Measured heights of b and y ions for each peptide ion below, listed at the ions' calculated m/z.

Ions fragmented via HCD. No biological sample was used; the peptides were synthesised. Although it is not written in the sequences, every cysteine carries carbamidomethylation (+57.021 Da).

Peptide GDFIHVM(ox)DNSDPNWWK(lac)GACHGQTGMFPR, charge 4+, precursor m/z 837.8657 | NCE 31
1030.489: 999 "y9"
945.930: 560 "y15(2+)"
893.430: 539 "y8"
669.336: 430 "b6"
607.302: 408 "y5"
570.267: 339 "b5"
708.350: 330 "y6"
175.119: 317 "y1"
816.371: 298 "b7"
1247.500: 292 "b11"
515.748: 191 "y9(2+)"
320.124: 123 "b3"
173.056: 107 "b2"
1079.968: 105 "b18(2+)"
419.240: 101 "y3"
1318.578: 79 "y12"
931.398: 79 "b8"
433.208: 64 "b4"
272.172: 56 "y2"
523.224: 51 "b9(2+)"
1044.449: 51 "b17(2+)"
1059.469: 32 "y26(3+)"
1045.441: 24 "b9"
1704.773: 17 "y14"
1026.430: 16 "b26(3+)"
624.253: 12 "b11(2+)"

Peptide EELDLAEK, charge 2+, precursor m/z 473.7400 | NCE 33
147.113: 999 "y1"
276.155: 952 "y2"
575.304: 694 "y5"
347.193: 471 "y3"
460.277: 452 "y4"
688.388: 389 "y6"
259.092: 139 "b2"
817.430: 71 "y7"
600.288: 58 "b5"

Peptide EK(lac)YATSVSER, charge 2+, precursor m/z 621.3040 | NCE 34
912.442: 999 "y8"
749.379: 506 "y7"
678.342: 409 "y6"
577.294: 239 "y5"
330.166: 233 "b2"
175.119: 221 "y1"
391.194: 94 "y3"
490.262: 78 "y4"
493.229: 54 "b3"
304.162: 47 "y2"
564.266: 23 "b4"
556.783: 14 "y9(2+)"

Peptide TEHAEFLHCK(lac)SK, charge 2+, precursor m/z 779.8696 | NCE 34
368.156: 999 "b3"
568.236: 399 "b5"
434.261: 343 "y3"
439.194: 308 "b4"
234.145: 268 "y2"
828.389: 247 "b7"
715.305: 225 "b6"
147.113: 172 "y1"
965.448: 138 "b8"
231.098: 137 "b2"